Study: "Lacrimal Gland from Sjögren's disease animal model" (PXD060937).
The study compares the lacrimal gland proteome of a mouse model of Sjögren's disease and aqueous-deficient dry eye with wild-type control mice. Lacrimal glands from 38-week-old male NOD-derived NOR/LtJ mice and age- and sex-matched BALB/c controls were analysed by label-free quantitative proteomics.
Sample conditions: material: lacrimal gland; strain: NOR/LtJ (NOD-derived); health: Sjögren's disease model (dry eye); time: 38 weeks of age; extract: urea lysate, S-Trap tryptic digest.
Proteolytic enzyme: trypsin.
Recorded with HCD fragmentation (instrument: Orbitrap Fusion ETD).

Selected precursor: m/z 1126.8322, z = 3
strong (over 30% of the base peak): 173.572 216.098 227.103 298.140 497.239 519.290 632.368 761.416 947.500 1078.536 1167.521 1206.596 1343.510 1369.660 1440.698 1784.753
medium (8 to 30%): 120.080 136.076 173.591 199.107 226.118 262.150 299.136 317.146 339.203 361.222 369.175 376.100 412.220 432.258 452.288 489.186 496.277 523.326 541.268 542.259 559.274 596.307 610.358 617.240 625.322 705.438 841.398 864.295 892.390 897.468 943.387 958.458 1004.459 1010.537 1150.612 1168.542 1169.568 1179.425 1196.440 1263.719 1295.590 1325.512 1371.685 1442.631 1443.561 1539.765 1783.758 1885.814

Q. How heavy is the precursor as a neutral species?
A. Result 3377.475 Da; calc: (m/z − 1.00728) × 3.

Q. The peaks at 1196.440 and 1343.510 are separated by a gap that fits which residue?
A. The residue mass of phenylalanine (F) is 147.068, which matches the gap of 147.070.

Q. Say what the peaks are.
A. y2 262.150 | y3 361.222 | y4 432.258 | y5 519.290 | y6 632.368 | y7 761.416 | y8 947.500 | y9 1078.536 | y10 1206.596 | y11 1369.660 | y12 1440.698 | y13 1539.765 | b9 864.295 | b12 1196.440 | b13 1343.510 | b12-NH3 1179.425 | b13-H2O 1325.512 | int(PEA) 298.140 | int(PEAA) 369.175 | int(PEAAQ) 497.239 | int(PEAAQV) 596.307 | immonium F 120.080 | immonium Y 136.076

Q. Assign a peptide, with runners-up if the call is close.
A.
* LC[+45.9877]GGDDDAAGQFFPEAAQVAYQMWELSAVSR - high
Likely co-fragmented peptide: SQTLEPQILASILVTPEC[+45.9877]LQYYSEETFTK/3 at m/z 1126.55, with b2 216.098 | b3 317.146 | y4 496.277 | b5 559.274 | y5 625.322 | y7 841.398 | b8 897.468 | y8 1004.459 | y9 1167.521 | y10 1295.590 | y14 1783.758